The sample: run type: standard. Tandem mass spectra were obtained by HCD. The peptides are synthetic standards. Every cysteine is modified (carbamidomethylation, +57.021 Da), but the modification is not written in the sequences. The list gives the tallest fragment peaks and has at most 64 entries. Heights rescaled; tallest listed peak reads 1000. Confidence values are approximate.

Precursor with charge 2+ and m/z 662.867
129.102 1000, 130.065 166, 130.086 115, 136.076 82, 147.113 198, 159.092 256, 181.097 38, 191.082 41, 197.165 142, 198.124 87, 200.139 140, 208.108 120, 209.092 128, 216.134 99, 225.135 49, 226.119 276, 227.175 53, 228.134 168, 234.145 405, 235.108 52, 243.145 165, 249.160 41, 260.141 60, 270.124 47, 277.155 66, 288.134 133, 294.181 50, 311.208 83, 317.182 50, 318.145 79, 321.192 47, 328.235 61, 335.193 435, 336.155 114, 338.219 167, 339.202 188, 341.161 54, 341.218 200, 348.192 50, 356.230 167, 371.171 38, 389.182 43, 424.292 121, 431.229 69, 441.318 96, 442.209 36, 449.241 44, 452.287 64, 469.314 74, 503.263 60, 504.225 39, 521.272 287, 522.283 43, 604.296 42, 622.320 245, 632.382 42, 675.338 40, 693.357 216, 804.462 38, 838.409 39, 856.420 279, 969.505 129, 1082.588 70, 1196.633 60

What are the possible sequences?
KNLLYATWTSK
How sure: high, 99%

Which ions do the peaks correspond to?
147.113: y1+ | 234.145: y2+ | 335.193: y3+ | 521.272: y4+ | 622.320: y5+ | 693.357: y6+ | 856.420: y7+ | 969.505: y8+ | 1082.588: y9+ | 1196.633: y10+ | 243.145: b2+ | 356.230: b3+ | 469.314: b4+ | 632.382: b5+ | 804.462: b7+ | 129.102: y1-H2O+ | 130.086: y1-NH3+ | 216.134: y2-H2O+ | 317.182: y3-H2O+ | 503.263: y4-H2O+ | 838.409: y7-H2O+ | 225.135: b2-H2O+ | 226.119: b2-NH3+ | 338.219: b3-H2O+ | 339.202: b3-NH3+ | 452.287: b4-NH3+ | 328.235: a3+ | 441.318: a4+ | 200.139: int. NL-CO | 227.175: int. LL | 228.134: int. NL | 235.108: int. YA | 249.160: int. LY-CO | 260.141: int. TW-CO | 270.124: int. TW-H2O | 277.155: int. LY | 288.134: int. TW | 318.145: int. YAT-H2O | 336.155: int. YAT | 341.218: int. NLL | 348.192: int. LYA | 371.171: int. TWT-H2O | 389.182: int. TWT | 449.241: int. LYAT | 136.076: imm(Y) | 159.092: imm(W)

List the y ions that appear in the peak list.
y1, y2, y3, y4, y5, y6, y7, y8, y9 and y10.

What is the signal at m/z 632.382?
For m/z 632.382, the assignment is b5+: the first 5 residues (KNLLY), charge 1+.

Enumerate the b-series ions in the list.
b2, b3, b4, b5 and b7.